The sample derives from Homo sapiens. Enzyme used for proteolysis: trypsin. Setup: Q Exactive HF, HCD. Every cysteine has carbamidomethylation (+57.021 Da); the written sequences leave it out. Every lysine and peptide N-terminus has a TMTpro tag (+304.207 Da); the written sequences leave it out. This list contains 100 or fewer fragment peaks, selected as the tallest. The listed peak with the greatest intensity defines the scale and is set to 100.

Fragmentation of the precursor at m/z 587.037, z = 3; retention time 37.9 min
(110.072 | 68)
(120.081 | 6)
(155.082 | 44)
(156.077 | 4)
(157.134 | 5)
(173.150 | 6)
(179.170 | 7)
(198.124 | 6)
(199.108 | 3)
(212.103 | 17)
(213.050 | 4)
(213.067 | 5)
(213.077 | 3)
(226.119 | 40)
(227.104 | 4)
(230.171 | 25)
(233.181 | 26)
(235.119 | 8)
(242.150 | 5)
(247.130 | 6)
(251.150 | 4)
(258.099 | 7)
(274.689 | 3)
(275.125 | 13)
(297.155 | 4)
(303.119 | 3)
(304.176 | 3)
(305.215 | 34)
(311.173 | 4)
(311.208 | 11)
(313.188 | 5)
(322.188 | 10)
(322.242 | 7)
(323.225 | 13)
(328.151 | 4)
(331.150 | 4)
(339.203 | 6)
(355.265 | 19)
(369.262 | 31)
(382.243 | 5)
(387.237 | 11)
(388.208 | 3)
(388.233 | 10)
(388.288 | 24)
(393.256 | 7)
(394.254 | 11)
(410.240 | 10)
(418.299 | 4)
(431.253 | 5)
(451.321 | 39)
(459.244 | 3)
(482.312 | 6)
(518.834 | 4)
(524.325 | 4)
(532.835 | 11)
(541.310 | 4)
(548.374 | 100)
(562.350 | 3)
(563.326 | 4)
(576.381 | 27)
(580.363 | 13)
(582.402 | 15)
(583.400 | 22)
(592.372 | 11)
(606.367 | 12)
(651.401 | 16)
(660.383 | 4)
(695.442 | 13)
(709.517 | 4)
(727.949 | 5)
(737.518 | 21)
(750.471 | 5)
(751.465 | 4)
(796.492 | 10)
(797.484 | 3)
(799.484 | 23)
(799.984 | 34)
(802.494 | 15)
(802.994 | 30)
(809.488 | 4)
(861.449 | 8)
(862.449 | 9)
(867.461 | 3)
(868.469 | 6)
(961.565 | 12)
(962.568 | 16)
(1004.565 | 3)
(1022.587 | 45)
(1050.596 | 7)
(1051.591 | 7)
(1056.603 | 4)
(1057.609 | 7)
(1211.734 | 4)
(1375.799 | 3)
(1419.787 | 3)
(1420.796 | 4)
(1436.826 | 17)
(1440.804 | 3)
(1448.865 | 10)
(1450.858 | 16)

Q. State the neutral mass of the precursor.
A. Applying (m/z − 1.00728) × 3 yields 1758.089 Da.

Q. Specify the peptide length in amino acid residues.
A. 7 residues in total.

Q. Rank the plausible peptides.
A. KPETFPK (good, 90%)

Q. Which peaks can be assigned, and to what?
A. {"451.321": "y1", "548.374": "y2", "274.689": "y2 2+", "695.442": "y3", "796.492": "y4", "1022.587": "y6", "737.518": "b1", "369.262": "b1 2+", "482.312": "b3 2+", "532.835": "b4 2+", "1211.734": "b5", "606.367": "b5 2+", "524.325": "b4-NH3 2+", "709.517": "a1", "328.151": "PET internal", "120.081": "F immonium", "305.215": "tag ion"}

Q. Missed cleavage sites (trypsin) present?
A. No missed sites.

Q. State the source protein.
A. Tripartite motif-containing protein 5 (TRIM5, Q9C035), residues 264 to 270.

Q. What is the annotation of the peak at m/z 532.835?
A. At m/z 532.835: b4 2+, corresponding to the first 4 residues (KPET), charge 2+.

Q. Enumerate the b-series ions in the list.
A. b1, b3, b4 and b5.